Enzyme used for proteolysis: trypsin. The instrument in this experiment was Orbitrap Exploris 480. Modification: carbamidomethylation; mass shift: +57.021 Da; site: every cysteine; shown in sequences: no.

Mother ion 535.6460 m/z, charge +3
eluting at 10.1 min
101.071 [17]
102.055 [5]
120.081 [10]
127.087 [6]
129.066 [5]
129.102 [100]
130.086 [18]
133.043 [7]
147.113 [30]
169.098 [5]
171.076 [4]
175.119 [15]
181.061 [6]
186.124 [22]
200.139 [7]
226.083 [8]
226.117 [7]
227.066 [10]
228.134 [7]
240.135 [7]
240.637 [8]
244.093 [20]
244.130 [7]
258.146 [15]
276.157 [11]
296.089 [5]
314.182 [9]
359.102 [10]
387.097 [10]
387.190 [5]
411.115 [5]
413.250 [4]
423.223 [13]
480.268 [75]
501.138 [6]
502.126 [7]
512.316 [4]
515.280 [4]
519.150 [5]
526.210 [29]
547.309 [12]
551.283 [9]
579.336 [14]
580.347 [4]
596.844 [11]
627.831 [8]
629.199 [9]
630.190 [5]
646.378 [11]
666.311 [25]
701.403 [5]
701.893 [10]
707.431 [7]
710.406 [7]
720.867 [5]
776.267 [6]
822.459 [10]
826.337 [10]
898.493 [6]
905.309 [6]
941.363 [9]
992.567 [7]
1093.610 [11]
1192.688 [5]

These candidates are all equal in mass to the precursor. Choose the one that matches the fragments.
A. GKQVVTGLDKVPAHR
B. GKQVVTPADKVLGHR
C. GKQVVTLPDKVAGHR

Candidate A, GKQVVTGLDKVPAHR. Counting the matched b and y ions gives 18 for A, 12 for B and 12 for C.

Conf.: near certain
Ions assigned:
m/z 480.27: y4
m/z 186.12: b2
m/z 101.07: immonium Q
m/z 258.15: internal-VTG
m/z 175.12: y1
m/z 579.34: y5
m/z 547.31: y10++
m/z 596.84: y11++
m/z 646.38: y12++
m/z 1093.61: y10
m/z 822.46: y7
m/z 701.89: y13-NH3++
m/z 314.18: b3
m/z 240.64: y4++
m/z 710.41: y13++
m/z 707.43: y6
m/z 240.14: internal-VTG-H2O
m/z 992.57: y9
m/z 898.49: b9
m/z 701.40: y13-H2O++
m/z 169.10: b2-NH3
m/z 1192.69: y11
m/z 387.19: internal-TGLD
m/z 413.25: b4
m/z 512.32: b5